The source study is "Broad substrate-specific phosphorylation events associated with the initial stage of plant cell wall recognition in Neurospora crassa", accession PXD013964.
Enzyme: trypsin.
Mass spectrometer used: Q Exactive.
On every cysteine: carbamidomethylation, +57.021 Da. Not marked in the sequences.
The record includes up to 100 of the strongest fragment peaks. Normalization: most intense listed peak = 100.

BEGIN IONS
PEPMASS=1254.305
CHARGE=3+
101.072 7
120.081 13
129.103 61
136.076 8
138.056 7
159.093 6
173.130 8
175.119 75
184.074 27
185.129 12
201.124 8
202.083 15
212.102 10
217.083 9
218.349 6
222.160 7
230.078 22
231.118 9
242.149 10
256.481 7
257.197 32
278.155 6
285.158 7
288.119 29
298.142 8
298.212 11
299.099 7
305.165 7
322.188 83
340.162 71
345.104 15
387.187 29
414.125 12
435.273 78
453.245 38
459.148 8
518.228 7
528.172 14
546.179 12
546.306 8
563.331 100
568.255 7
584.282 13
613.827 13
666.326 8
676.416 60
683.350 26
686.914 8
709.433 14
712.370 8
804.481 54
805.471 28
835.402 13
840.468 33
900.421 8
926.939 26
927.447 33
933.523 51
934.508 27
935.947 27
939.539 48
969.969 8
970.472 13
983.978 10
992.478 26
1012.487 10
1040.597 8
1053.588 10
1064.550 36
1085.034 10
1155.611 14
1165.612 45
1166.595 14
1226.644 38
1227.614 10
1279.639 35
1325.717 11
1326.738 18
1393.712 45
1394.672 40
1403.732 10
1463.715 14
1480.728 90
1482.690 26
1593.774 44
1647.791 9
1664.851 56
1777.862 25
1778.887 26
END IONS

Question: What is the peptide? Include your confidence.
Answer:
* KKPNQLMVTDAVNDDNSIIALSNNTMEQLQLFR, very high

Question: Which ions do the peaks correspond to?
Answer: 175.119 y1, 322.188 y2, 435.273 y3, 563.331 y4, 676.416 y5, 804.481 y6, 933.523 y7, 1064.550 y8, 1165.612 y9, 1279.639 y10, 1393.712 y11, 1480.728 y12, 1593.774 y13, 1664.851 y14, 257.197 b2, 129.103 b2 2+, 709.433 b6, 840.468 b7, 939.539 b8, 1040.597 b9, 1155.611 b10, 1226.644 b11, 613.827 b11 2+, 1325.717 b12, 835.402 b15 2+, 935.947 b17 2+, 992.478 b18 2+, 305.165 y2-NH3, 546.306 y4-NH3, 1463.715 y12-NH3, 1647.791 y14-NH3, 926.939 b17-H2O 2+, 927.447 b17-NH3 2+, 983.978 b18-NH3 2+, 173.130 VT-CO internal, 185.129 IA internal, 201.124 VT internal, 202.083 NS internal, 212.102 PN internal, 217.083 TD internal, 230.078 ND internal, 231.118 MV internal, 242.149 QL internal, 285.158 AVN internal, 288.119 TDA internal, 298.212 IIA internal, 340.162 PNQ internal, 345.104 NDD internal, 387.187 VTDA internal, 453.245 PNQL internal, 459.148 NDDN internal, 584.282 PNQLM internal, 683.350 PNQLMV internal, 101.072 immonium Q, 120.081 immonium F

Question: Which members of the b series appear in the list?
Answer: b2, b6, b7, b8, b9, b10, b11, b12, b15, b17 and b18.

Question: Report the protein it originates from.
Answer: Cell division control protein Cdc48 (NCU00018, U9W4Q2), residues 41 to 73.

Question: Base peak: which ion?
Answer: Assignment for m/z 563.331: y4, i.e. the last 4 residues (QLFR), charge 1+.

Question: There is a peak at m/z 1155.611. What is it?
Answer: The ion at m/z 1155.611 is b10, corresponding to the first 10 residues (KKPNQLMVTD), charge 1+.